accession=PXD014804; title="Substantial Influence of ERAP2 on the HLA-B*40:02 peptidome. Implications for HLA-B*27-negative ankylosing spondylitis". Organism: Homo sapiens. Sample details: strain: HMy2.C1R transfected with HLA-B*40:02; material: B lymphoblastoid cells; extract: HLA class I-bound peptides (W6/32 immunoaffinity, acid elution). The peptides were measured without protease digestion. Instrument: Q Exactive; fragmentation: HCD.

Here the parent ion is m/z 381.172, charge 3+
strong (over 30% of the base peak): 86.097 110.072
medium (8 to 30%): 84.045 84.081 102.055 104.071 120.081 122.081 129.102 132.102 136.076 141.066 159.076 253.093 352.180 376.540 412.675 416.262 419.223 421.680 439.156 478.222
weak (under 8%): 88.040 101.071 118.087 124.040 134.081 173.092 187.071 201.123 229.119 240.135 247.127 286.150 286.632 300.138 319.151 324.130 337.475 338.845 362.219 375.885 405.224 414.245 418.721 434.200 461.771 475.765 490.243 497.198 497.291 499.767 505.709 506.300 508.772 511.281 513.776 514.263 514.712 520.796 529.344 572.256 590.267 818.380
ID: GEHDYRHDI, 0.99
Mods: none | Calculated monoisotopic mass: 1140.4948 Da | Matched intensity: 50% | Protein: RNA-binding protein 5 (RBM5, P52756) | Protein positions: 83-91 | Species: Homo sapiens
Ions assigned: 86.097: L/I immonium | 110.072: H immonium | 132.102: y1+ | 159.076: a2+ | 352.180: y5++ | 478.222: y7++ | 84.045: E-H2O immonium | 253.093: internal-HD | 439.156: b4+ | 102.055: E immonium | 136.076: Y immonium | 505.709: b8++ | 187.071: b2+ | 572.256: internal-HDYR | 324.130: b3+ | 88.040: D immonium | 818.380: y6+ | 247.127: y2+ | 497.198: b8-NH3++ | 229.119: y2-H2O+ | 319.151: y7+++